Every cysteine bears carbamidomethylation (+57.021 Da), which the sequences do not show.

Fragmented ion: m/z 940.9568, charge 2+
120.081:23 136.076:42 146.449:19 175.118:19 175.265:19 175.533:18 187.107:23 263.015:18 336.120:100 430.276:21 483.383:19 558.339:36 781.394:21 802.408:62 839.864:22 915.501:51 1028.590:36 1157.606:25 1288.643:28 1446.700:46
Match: YGDVSAMELLEDGAAAIR (0.99)
PTMs: none | Elemental formula: C80H129N21O29S | Calculated mass: 1879.8986 Da | Cleavages seen: 10 of 17 | Observed mass: 1879.899 Da | Order not fixed by the main ion series: Y1-D3, S5-A6, E11-D12, G13-A14, A15-I17
Assignments: y_1 175.118 | y_4 430.276 | y_6 558.339 | y_8 802.408 | y_9 915.501 | y_10 1028.590 | y_11 1157.606 | y_12 1288.643 | y_14 1446.700 | b_3 336.120 | internal VS 187.107 | immonium Y 136.076

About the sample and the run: The sample derives from Trypanosoma brucei. The study asks which proteins lie close to the flagellar tip protein CARP3, which is needed for social motility and tsetse fly salivary gland colonization in Trypanosoma brucei. Recorded for this sample: material: cells; time: bloodstream form. Digestion enzyme: trypsin. The spectra were recorded on Q Exactive. These are deconvoluted peaks, so an ion of higher charge, the precursor included, can appear at its 1+ m/z.